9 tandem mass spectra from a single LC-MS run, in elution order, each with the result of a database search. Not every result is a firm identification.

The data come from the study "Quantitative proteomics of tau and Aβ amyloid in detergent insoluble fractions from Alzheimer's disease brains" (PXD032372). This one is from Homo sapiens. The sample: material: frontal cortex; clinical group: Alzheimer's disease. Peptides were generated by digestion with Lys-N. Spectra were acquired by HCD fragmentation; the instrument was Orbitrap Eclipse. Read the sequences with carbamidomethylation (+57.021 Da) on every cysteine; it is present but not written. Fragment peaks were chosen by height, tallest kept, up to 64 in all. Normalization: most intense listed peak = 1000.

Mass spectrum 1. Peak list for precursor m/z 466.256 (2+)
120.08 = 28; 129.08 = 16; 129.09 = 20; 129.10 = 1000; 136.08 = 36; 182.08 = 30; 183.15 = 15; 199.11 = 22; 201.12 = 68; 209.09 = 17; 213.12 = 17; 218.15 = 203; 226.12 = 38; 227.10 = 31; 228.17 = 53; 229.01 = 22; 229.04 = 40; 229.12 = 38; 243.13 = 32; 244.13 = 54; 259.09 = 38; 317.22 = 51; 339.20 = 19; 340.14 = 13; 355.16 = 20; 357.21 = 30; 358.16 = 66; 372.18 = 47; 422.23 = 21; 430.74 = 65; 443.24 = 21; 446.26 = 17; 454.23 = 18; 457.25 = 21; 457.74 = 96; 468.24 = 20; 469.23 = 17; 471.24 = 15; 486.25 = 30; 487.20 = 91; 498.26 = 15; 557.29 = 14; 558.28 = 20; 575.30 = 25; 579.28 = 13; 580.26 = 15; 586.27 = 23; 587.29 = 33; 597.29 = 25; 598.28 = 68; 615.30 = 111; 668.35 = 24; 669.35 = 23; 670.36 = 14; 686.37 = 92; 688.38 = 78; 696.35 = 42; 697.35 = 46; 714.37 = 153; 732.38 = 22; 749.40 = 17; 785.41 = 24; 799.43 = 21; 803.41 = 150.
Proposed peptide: KDLEEVKA
P(correct): 99%
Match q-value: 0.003
Measured neutral mass: 930.497 Da
Order not fixed by the main ion series: K7-A8
Labelled peaks: 201.12 [y2-NH3], 218.15 [y2], 226.12 [b2-H2O], 227.10 [b2-NH3], 228.17 [int. VK], 229.12 [int. DL], 243.13 [int. LE], 244.13 [b2], 259.09 [int. EE], 317.22 [y3], 339.20 [b3-H2O], 357.21 [b3], 358.16 [int. DLE], 372.18 [int. LEE], 446.26 [y4], 457.25 [prec-H2O²⁺], 457.74 [prec-NH3²⁺], 468.24 [b4-H2O], 469.23 [b4-NH3], 471.24 [int. LEEV], 486.25 [b4], 487.20 [int. DLEE], 557.29 [y5-H2O], 558.28 [y5-NH3], 575.30 [y5], 597.29 [b5-H2O], 598.28 [b5-NH3], 615.30 [b5], 686.37 [a6], 688.38 [y6], 696.35 [b6-H2O], 714.37 [b6], 785.41 [y7-H2O], 803.41 [y7]

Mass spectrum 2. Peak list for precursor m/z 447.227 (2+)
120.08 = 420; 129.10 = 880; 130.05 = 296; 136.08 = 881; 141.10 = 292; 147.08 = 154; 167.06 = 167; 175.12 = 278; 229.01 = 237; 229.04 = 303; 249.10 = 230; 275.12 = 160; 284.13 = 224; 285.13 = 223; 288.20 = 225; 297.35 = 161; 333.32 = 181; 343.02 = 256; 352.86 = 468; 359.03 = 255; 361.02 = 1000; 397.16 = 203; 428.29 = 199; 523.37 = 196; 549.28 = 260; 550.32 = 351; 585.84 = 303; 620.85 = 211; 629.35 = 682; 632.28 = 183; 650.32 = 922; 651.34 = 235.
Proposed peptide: not identified
Measured neutral mass: 892.439 Da

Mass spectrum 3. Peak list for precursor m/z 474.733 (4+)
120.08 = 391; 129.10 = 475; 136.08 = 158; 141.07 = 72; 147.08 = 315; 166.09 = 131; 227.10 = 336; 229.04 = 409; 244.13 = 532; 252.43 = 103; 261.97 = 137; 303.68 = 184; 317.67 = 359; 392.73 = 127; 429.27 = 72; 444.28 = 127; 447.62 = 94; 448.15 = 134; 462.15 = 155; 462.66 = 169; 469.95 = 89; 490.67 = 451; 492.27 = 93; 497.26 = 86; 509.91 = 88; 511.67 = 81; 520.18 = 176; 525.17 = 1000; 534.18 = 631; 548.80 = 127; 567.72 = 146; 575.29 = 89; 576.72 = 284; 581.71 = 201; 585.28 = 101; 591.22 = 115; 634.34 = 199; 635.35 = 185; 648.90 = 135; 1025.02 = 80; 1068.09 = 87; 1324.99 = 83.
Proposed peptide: not identified
Measured neutral mass: 1894.903 Da

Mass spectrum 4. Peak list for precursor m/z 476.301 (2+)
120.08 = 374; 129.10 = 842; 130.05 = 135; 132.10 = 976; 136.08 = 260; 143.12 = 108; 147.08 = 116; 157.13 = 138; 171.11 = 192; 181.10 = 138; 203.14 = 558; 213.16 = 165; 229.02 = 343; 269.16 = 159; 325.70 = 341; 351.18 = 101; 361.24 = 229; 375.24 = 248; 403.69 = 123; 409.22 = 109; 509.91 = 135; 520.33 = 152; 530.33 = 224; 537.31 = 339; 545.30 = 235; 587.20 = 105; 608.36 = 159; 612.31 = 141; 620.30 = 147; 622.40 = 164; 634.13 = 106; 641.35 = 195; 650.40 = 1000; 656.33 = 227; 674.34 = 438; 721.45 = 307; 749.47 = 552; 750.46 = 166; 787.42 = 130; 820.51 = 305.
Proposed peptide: KTHAVLVAL
P(correct): 85%
Not ruled out: none of these (confidence 15%)
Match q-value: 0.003
Measured neutral mass: 950.587 Da
Order not fixed by the main ion series: K1-V5
Labelled peaks: 132.10 [y1], 143.12 [int. AV-CO], 171.11 [int. AV], 203.14 [y2], 213.16 [int. VL], 269.16 [b5²⁺], 325.70 [b6²⁺], 375.24 [b7²⁺], 409.22 [int. THAV], 537.31 [b5], 622.40 [a6], 650.40 [b6], 749.47 [b7], 820.51 [b8]

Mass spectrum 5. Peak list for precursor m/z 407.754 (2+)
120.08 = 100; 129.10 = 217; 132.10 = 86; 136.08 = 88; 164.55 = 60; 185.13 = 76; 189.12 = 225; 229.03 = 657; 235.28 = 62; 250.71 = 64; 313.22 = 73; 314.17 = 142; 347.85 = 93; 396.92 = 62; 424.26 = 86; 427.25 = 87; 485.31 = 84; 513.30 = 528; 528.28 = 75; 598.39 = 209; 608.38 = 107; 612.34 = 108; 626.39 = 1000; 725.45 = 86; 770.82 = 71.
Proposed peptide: ALKEALGI
P(correct): 70%
Not ruled out: KALEALVA (confidence 20%)
Different peptides fit this precursor.
Measured neutral mass: 813.493 Da
Labelled peaks under the best match: 132.10 [y1], 185.13 [b2], 189.12 [y2], 313.22 [b3], 314.17 [int. EAL], 424.26 [b4-H2O], 513.30 [b5], 598.39 [a6], 608.38 [b6-H2O], 626.39 [b6]

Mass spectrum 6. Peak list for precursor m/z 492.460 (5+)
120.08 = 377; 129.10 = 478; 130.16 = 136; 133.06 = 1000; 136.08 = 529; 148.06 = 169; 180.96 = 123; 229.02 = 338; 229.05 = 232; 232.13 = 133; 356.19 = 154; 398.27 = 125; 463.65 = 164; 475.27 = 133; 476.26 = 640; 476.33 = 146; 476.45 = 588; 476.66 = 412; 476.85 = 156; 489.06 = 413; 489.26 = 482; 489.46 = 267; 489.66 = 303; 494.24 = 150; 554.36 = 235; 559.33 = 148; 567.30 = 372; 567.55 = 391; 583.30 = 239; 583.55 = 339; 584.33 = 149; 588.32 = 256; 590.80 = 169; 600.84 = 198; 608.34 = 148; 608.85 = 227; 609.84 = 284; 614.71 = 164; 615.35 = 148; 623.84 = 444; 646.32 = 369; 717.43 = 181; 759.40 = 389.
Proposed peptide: no peptide assigned
Measured neutral mass: 2457.264 Da

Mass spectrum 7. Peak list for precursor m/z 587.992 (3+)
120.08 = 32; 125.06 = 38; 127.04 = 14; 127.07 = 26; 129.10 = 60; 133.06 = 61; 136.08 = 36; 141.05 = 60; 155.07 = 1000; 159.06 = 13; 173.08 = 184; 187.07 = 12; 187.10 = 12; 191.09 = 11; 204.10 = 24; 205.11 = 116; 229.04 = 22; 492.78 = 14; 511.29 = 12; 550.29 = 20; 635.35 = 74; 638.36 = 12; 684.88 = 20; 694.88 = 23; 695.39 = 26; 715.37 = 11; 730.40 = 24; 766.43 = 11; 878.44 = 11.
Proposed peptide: KIFIFDARPSVNAVAN
P(correct): 90%
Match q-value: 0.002
Measured neutral mass: 1760.954 Da
Order not fixed by the main ion series: K1-N12
Labelled peaks: 120.08 [Imm-F], 133.06 [y1], 187.07 [y2-NH3], 204.10 [y2], 694.88 [b12²⁺], 730.40 [b13²⁺]

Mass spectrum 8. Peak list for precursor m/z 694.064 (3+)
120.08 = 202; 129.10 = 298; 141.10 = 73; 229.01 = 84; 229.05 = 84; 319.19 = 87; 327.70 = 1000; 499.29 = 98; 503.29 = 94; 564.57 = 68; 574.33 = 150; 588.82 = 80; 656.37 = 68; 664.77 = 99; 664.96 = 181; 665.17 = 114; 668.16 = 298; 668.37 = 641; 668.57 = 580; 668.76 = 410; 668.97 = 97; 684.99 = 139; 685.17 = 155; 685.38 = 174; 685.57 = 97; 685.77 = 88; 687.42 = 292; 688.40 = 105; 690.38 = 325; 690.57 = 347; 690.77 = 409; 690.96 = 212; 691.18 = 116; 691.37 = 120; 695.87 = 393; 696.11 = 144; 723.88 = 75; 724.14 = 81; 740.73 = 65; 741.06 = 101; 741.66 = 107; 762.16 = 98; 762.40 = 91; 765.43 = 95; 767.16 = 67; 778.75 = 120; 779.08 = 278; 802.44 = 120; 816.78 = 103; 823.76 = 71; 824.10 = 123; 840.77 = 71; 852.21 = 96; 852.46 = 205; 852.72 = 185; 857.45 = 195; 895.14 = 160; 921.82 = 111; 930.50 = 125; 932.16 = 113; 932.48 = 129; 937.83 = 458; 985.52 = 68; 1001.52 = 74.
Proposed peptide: none found
Measured neutral mass: 2079.170 Da

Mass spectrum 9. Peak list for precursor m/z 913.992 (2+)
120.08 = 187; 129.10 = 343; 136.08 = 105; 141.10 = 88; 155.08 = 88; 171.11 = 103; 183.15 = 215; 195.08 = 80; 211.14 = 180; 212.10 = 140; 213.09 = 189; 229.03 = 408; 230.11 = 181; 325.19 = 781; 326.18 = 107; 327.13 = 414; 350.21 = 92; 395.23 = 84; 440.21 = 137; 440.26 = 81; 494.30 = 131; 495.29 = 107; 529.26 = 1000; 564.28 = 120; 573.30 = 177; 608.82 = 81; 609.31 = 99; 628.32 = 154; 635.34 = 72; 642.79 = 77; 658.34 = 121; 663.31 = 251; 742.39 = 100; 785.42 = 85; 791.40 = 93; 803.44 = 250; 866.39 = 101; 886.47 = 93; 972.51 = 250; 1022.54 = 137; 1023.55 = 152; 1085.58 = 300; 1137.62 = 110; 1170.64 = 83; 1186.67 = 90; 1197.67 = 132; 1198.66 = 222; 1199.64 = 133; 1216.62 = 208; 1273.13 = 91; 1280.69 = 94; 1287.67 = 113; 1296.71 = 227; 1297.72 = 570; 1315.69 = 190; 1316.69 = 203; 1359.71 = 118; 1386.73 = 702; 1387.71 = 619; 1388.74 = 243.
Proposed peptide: unknown
Measured neutral mass: 1825.969 Da